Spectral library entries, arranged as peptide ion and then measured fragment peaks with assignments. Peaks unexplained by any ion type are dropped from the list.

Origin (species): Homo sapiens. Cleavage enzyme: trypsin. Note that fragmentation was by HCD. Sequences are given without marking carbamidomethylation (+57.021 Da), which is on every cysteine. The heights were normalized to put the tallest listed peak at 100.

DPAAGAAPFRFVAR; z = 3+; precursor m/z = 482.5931
m/z: 129.066, I: 2, id: int. AG
m/z: 141.103, I: 10, id: int. PA-CO
m/z: 158.093, I: 3, id: y_1-NH3
m/z: 169.097, I: 7, id: int. PA
m/z: 175.119, I: 34, id: y_1
m/z: 185.092, I: 43, id: a_2
m/z: 195.076, I: 3, id: b_2-H2O
m/z: 200.103, I: 17, id: int. AAG
m/z: 213.087, I: 41, id: b_2
m/z: 229.129, I: 3, id: y_2-NH3
m/z: 266.114, I: 31, id: b_3-H2O
m/z: 271.140, I: 4, id: int. AAGA
m/z: 284.124, I: 57, id: b_3
m/z: 355.161, I: 14, id: b_4
m/z: 438.249, I: 28, id: y_7-NH3++
m/z: 444.252, I: 4, id: y_13+++
m/z: 446.763, I: 19, id: y_7++
m/z: 473.768, I: 6, id: y_8-NH3++
m/z: 492.293, I: 5, id: y_4
m/z: 517.801, I: 10, id: y_9++
m/z: 546.309, I: 100, id: y_10++
m/z: 581.828, I: 90, id: y_11++
m/z: 617.345, I: 83, id: y_12++
m/z: 778.436, I: 5, id: y_6-NH3
m/z: 875.490, I: 18, id: y_7-NH3
Estimated probability: 99%

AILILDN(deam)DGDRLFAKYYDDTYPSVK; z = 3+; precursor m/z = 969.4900
m/z: 120.081, I: 38, id: F immonium
m/z: 129.103, I: 70, id: y_1-H2O
m/z: 130.087, I: 13, id: y_1-NH3
m/z: 136.076, I: 33, id: Y immonium
m/z: 147.113, I: 25, id: y_1
m/z: 157.134, I: 85, id: a_2
m/z: 167.082, I: 13, id: int. PS-H2O
m/z: 185.094, I: 10, id: int. PS
m/z: 185.129, I: 100, id: b_2
m/z: 199.181, I: 34, id: int. IL-CO
m/z: 200.140, I: 9, id: int. AK
m/z: 227.175, I: 17, id: int. IL
m/z: 246.182, I: 11, id: y_2
m/z: 266.150, I: 12, id: int. PSV-H2O
m/z: 284.160, I: 7, id: int. PSV
m/z: 298.212, I: 71, id: b_3
m/z: 333.213, I: 6, id: y_3
m/z: 411.297, I: 9, id: b_4
m/z: 412.256, I: 8, id: y_4-H2O
m/z: 430.267, I: 71, id: y_4
m/z: 593.328, I: 6, id: y_5
m/z: 694.378, I: 11, id: y_6
m/z: 809.409, I: 8, id: y_7
m/z: 924.423, I: 7, id: y_8
m/z: 1019.495, I: 9, id: y_17++
m/z: 1087.501, I: 7, id: y_9
m/z: 1134.534, I: 7, id: y_19++
m/z: 1248.585, I: 9, id: y_21++
m/z: 1250.553, I: 8, id: y_10
m/z: 1305.132, I: 6, id: y_22++
Estimated probability: 98%

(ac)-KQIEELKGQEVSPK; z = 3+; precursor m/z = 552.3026
m/z: 129.102, I: 85, id: y_1-H2O
m/z: 130.086, I: 14, id: y_1-NH3
m/z: 143.118, I: 16, id: a_1
m/z: 147.112, I: 25, id: y_1
m/z: 226.154, I: 27, id: y_2-H2O
m/z: 244.165, I: 64, id: y_2
m/z: 282.144, I: 14, id: b_2-NH3
m/z: 299.170, I: 57, id: b_2
m/z: 314.170, I: 12, id: y_3-NH3
m/z: 331.196, I: 27, id: y_3
m/z: 354.165, I: 6, id: int. IEE-H2O
m/z: 372.174, I: 22, id: int. IEE
m/z: 412.255, I: 23, id: b_3
m/z: 430.264, I: 14, id: y_4
m/z: 436.742, I: 7, id: y_8++
m/z: 493.285, I: 12, id: y_9++
m/z: 541.297, I: 16, id: b_4
m/z: 548.803, I: 16, id: b_9++
m/z: 559.305, I: 6, id: y_5
m/z: 613.319, I: 6, id: b_10++
m/z: 670.345, I: 17, id: b_5
m/z: 678.875, I: 33, id: y_12++
m/z: 733.893, I: 6, id: y_13-H2O++
m/z: 734.392, I: 15, id: y_13-NH3++
m/z: 744.385, I: 100, id: y_7
m/z: 872.486, I: 22, id: y_8
Estimated probability: 98%